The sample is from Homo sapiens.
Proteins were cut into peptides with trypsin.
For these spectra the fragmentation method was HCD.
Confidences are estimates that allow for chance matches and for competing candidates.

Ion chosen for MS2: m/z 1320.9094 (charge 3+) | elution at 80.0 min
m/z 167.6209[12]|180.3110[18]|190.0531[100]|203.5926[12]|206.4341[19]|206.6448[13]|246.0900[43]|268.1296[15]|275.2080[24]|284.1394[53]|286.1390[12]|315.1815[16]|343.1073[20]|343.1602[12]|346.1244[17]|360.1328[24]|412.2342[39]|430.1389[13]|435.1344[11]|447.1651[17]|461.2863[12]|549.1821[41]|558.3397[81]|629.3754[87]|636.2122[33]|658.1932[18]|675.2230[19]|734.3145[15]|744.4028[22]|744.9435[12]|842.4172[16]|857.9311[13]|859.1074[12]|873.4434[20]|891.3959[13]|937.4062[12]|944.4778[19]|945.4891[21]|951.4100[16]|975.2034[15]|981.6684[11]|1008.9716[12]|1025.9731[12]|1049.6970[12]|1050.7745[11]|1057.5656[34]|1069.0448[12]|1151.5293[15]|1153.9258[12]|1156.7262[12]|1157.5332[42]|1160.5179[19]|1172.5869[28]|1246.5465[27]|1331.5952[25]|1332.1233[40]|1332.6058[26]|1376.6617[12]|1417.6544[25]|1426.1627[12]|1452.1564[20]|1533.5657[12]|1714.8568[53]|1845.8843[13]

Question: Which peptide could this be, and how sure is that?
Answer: [+42.0106]-M[+15.9949]MNNSGYSDAGLGLGDETDEMPSTEKDLAEDAPWKK - 95% / [+42.0106]-MM[+15.9949]NNSGYSDAGLGLGDETDEMPSTEKDLAEDAPWKK - 5%
The fragments leave the site open.

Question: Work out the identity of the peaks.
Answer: 190.05 = b1 | 246.09 = MN internal | 275.21 = y2 | 284.14 = PW internal | 286.14 = LGD internal | 315.18 = WK internal | 343.16 = GLGD internal | 346.12 = DET internal | 360.13 = MNN internal | 412.23 = PWK internal | 435.13 = b3 | 447.17 = MNNS internal | 461.29 = y3 | 549.18 = b4 | 558.34 = y4 | 629.38 = y5 | 636.21 = b5 | 675.22 = b6-H2O | 744.40 = y6 | 857.93 = y15^2 | 873.44 = y7 | 944.48 = y8 | 945.49 = y8 isotope | 1057.57 = y9 | 1151.53 = y20-H2O^2 | 1160.52 = y20^2 | 1172.59 = y10 | 1246.55 = y22^2 | 1331.60 = y24^2 | 1452.16 = y27^2 | 1714.86 = y15 | 1845.88 = y16

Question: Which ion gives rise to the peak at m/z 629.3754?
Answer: The ion y5 gives the peak at m/z 629.3754; it corresponds to the last 5 residues (APWKK), charge 1+.

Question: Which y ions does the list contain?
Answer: y2, y3, y4, y5, y6, y7, y8, y9, y10, y15, y16, y20, y22, y24 and y27.